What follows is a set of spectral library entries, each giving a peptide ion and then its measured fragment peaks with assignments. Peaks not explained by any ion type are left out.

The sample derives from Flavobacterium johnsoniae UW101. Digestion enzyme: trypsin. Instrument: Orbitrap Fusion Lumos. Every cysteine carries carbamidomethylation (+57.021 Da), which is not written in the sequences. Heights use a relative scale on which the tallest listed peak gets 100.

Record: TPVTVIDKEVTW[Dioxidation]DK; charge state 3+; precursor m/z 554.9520
147.112 = 50 (y1); 169.132 = 100 (internal PV-CO); 171.111 = 51 (a2)
173.128 = 81 (internal VT-CO); 181.097 = 21 (b2-H2O); 183.112 = 43 (internal VT-H2O)
197.127 = 49 (internal PV); 199.107 = 45 (b2); 201.122 = 46 (internal VT)
244.128 = 36 (y2-H2O); 262.138 = 27 (y2); 280.165 = 21 (b3-H2O)
298.175 = 42 (b3); 463.181 = 24 (y3-NH3); 469.229 = 39 (y7^2)
480.206 = 34 (y3); 480.279 = 22 (b5-H2O); 581.253 = 93 (y4)
583.286 = 54 (y9^2); 632.823 = 35 (y10^2); 680.321 = 64 (y5)
683.344 = 75 (y11^2); 791.347 = 32 (y6-H2O); 809.363 = 68 (y6)
937.456 = 23 (y7); 1052.478 = 94 (y8); 1165.567 = 44 (y9)
1365.675 = 34 (y11)
Reliability: 0.90

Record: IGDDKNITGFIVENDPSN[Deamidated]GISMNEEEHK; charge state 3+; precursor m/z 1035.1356
157.096 = 11 (internal PS-CO); 185.091 = 16 (internal PS); 201.122 = 11 (internal IS)
229.117 = 23 (internal VE); 266.159 = 23 (y2-H2O); 282.107 = 11 (internal DPS-H2O)
284.170 = 43 (y2); 286.138 = 9 (b3); 300.118 = 31 (internal DPS)
306.143 = 18 (internal TGF); 318.180 = 11 (internal GFI); 341.107 = 12 (internal END-H2O)
357.138 = 29 (internal PSN[Deamidated]G); 359.119 = 9 (internal END); 395.202 = 14 (y3-H2O)
401.165 = 11 (b4); 413.211 = 15 (y3); 419.227 = 9 (internal ITGF)
457.731 = 9 (b9^2); 458.187 = 20 (internal VEND); 524.244 = 10 (y4-H2O)
529.259 = 22 (b5); 531.265 = 18 (b10^2); 542.255 = 19 (y4)
625.290 = 17 (b6-H2O); 626.278 = 16 (b6-NH3); 643.300 = 35 (b6)
671.294 = 18 (y5); 736.817 = 23 (y13^2); 756.385 = 29 (b7)
785.338 = 40 (y6); 839.419 = 9 (b8-H2O); 857.430 = 18 (b8)
914.453 = 34 (b9); 916.378 = 30 (y7); 985.398 = 17 (y8-H2O)
1003.409 = 100 (y8); 1033.522 = 9 (a10); 1043.502 = 13 (b10-H2O)
1061.520 = 98 (b10); 1116.491 = 16 (y9); 1155.499 = 14 (y10-H2O)
1173.512 = 63 (y10); 1271.520 = 11 (y11-NH3); 1288.539 = 32 (y11)
1375.570 = 31 (y12); 1454.611 = 21 (y13-H2O); 1472.622 = 73 (y13)
Reliability: 0.98

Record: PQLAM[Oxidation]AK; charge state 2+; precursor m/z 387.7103
86.096 = 7 (imm(L/I)); 101.070 = 9 (imm(Q)); 129.101 = 48 (y1-H2O)
130.085 = 23 (y1-NH3); 147.112 = 37 (y1); 198.123 = 42 (a2)
200.138 = 10 (y2-H2O); 218.149 = 45 (y2); 226.117 = 90 (b2)
290.116 = 8 (internal AM[Oxidation]A); 301.185 = 45 (y3-CH4SO); 313.186 = 13 (internal QLA)
332.162 = 21 (internal LAM[Oxidation]); 339.201 = 23 (b3); 355.711 = 15 (precursor-CH4SO^2)
365.183 = 37 (y3); 372.222 = 59 (y4-CH4SO); 379.196 = 26 (precursor-NH3^2)
393.211 = 7 (b4-NH3); 403.199 = 4 (internal LAM[Oxidation]A); 410.237 = 19 (b4)
436.220 = 48 (y4); 460.220 = 5 (internal QLAM[Oxidation]); 485.305 = 100 (y5-CH4SO)
493.274 = 7 (b5-CH4SO); 549.303 = 56 (y5); 613.363 = 46 (y6-CH4SO)
660.335 = 40 (y6-NH3); 677.360 = 22 (y6)
Reliability: 0.99